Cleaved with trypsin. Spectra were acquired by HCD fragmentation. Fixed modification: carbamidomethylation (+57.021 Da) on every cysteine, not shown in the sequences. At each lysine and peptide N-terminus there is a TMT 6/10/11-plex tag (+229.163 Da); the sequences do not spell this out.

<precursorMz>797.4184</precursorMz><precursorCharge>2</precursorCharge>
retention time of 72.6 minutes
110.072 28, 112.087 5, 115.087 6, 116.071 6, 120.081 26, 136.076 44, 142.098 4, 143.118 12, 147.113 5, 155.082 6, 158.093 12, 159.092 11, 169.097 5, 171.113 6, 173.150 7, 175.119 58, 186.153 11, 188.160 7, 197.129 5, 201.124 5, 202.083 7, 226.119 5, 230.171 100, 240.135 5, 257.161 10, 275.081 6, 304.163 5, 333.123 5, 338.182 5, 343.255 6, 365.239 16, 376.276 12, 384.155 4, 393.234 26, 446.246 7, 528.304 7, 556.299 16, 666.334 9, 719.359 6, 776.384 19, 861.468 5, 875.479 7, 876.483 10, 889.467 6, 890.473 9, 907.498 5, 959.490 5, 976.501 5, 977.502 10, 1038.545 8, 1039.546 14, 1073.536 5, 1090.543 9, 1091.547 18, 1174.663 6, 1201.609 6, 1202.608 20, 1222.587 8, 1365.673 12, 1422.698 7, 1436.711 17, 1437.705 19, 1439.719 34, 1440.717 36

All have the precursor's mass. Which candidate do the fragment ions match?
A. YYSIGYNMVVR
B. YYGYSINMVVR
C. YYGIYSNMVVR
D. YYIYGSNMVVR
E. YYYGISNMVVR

Option E. Totals of matched b and y ions: 7 for A, 8 for B, 8 for C, 8 for D and 11 for E.

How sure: 99%
Fragment assignments:
- 175.119: y(1)
- 875.479: y(8)
- 1038.545: y(9)
- 1201.609: y(10)
- 393.234: b(1)
- 556.299: b(2)
- 719.359: b(3)
- 776.384: b(4)
- 889.467: b(5)
- 976.501: b(6)
- 1090.543: b(7)
- 158.093: y(1)-NH3
- 257.161: y(2)-NH3
- 365.239: a(1)
- 528.304: a(2)
- 861.468: a(5)
- 333.123: internal SNM
- 384.155: internal YYG
- 112.087: imm R-NH3
- 136.076: imm Y
- 230.171: tag ion